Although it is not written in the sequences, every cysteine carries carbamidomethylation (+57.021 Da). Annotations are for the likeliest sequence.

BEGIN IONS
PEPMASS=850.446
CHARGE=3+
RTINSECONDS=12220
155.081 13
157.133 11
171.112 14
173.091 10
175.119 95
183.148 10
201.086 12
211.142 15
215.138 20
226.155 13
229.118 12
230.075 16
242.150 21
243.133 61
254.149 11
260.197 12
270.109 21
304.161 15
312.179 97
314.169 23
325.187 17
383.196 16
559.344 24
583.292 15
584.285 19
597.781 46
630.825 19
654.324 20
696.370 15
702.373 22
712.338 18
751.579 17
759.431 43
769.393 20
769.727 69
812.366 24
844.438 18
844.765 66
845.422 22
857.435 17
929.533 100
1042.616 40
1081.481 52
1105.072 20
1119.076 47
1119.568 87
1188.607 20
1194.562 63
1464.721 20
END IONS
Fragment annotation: int ALG 242.150, y2 260.197, int PDG 270.109, int LEA 314.169, b3 383.196, y5 559.344, b11^2+ 597.781, b12^2+ 654.324, y7 759.431, b7 812.366, precursor-H2O^3+ 844.438, precursor-NH3^3+ 844.765, y9 929.533, y10 1042.616, b10 1081.481, y23-NH3^2+ 1188.607, b11 1194.562
Top hit: RPEPCATPDGLLEALGIAEAEVLK (0.90)
Calculated mass: 2548.3207 Da
Backbone bonds with an ion: 10 of 23
Observed mass: 2548.316 Da
Order taken from the database: R1-E3, P4-T7, P8-G10, E13-A14, G16-I17, A18-E19, A20-V22, L23-K24

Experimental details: Sample organism: Pseudomonas aeruginosa PAO1. The sample: material: cells; medium: M9 minimal medium; time: 16 h (mid-log phase). Protease: trypsin. The peptides were measured on Q Exactive.